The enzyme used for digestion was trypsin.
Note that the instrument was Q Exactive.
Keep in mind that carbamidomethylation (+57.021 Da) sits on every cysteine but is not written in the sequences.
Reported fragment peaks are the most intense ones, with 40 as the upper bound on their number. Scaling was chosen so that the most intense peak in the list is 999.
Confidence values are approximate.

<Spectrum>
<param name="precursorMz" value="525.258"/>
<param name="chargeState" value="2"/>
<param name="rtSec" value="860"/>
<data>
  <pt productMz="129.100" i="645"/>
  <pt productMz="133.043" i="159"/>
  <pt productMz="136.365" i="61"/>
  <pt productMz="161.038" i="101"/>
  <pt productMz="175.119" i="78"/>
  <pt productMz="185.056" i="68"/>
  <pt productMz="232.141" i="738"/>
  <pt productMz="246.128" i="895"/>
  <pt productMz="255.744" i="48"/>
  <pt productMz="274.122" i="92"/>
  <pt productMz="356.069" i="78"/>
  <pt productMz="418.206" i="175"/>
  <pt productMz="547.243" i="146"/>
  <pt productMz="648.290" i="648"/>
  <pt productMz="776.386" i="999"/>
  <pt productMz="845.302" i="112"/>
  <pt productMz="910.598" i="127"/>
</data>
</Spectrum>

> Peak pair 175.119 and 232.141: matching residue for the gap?
Here the gap is 57.022, a match for glycine (G) with its residue mass of 57.021.

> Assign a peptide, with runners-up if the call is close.
CIKTEADGR
Confidence in the match: secure

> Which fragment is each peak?
a1 (133.043) | y1 (175.119) | y2 (232.141) | a2 (246.128) | b2 (274.122) | y4 (418.206) | y5 (547.243) | y6 (648.290) | y7 (776.386)

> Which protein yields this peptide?
Carbon starvation protein A (FUT82_15170, A0A0B7H067, Treponema phagedenis), residues 257 to 265; it is shared, with other genes numbering 1.